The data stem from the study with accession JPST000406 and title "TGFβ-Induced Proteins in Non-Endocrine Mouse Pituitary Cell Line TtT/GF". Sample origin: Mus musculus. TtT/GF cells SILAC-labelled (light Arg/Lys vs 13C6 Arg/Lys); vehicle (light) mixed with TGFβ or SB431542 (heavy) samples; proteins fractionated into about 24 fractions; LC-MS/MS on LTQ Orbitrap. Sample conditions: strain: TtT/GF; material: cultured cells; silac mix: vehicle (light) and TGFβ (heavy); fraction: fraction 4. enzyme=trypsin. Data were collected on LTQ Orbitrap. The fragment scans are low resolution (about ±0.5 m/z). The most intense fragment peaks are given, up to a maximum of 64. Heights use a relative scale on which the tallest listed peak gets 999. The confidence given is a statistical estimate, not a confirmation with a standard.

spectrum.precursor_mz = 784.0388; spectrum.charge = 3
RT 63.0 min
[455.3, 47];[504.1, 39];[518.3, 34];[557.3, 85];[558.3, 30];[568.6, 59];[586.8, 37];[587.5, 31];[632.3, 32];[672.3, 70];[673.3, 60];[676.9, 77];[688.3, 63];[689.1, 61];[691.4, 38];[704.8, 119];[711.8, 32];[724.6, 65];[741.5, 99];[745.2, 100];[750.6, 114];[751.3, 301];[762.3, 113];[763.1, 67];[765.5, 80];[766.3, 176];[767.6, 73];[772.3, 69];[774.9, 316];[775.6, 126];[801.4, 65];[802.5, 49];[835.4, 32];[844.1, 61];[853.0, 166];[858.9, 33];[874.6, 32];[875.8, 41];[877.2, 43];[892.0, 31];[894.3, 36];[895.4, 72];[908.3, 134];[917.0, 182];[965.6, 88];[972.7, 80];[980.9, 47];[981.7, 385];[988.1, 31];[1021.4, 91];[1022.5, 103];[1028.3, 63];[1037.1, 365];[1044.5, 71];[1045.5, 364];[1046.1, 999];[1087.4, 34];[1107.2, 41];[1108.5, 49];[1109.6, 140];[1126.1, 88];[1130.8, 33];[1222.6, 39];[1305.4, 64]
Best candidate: VC(+57.02)EEQEQALQEMGLHLSQSK(+6.02)
Confidence: 0.99
Runners-up: n/a
Theoretical neutral mass: 2349.1036 Da
Bonds covered: 9 of 19
Taxon: Mus musculus
Stretches of unproven order: E6-Q7, A8-L9, Q10-H15, S17-K20
Assigned peaks: 455.3 -> y4 | 518.3 -> b4 | 632.3 -> y11^2 | 724.6 -> y13^2 | 751.3 -> y19^3 | 853.0 -> y15^2 | 892.0 -> b15^2 | 917.0 -> y16^2 | 972.7 -> y17-H2O^2 | 981.7 -> y17^2 | 1037.1 -> y18-H2O^2 | 1046.1 -> y18^2 | 1087.4 -> b9 | 1126.1 -> y19^2